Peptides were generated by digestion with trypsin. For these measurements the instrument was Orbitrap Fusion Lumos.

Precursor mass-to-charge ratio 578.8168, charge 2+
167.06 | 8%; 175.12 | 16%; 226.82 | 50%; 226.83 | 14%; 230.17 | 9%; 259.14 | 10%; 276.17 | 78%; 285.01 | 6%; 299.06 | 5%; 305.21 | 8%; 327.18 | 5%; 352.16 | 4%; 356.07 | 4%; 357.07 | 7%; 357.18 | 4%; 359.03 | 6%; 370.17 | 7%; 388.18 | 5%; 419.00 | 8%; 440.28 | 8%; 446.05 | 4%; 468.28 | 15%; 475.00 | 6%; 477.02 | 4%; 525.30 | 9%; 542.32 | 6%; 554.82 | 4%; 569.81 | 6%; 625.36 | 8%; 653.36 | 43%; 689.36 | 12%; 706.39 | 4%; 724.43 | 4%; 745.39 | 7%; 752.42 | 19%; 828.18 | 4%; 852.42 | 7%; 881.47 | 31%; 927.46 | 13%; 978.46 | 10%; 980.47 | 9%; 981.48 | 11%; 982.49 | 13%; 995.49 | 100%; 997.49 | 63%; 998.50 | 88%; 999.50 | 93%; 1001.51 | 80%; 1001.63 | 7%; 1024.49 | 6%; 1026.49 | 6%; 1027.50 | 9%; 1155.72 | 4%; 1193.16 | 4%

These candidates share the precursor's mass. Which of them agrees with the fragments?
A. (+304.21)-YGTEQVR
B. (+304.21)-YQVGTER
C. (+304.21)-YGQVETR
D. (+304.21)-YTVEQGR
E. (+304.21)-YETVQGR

C ((+304.21)-YGQVETR).

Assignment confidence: 98%
Peak identities: {"175.12": "y1", "276.17": "y2", "689.36": "y6", "468.28": "b1", "525.30": "b2", "653.36": "b3", "752.42": "b4", "881.47": "b5", "259.14": "y2-NH3", "388.18": "y3-NH3", "440.28": "a1", "625.36": "a3", "724.43": "a4", "569.81": "prec-H2O^2+", "357.18": "int(QVE)", "305.21": "intact tag"}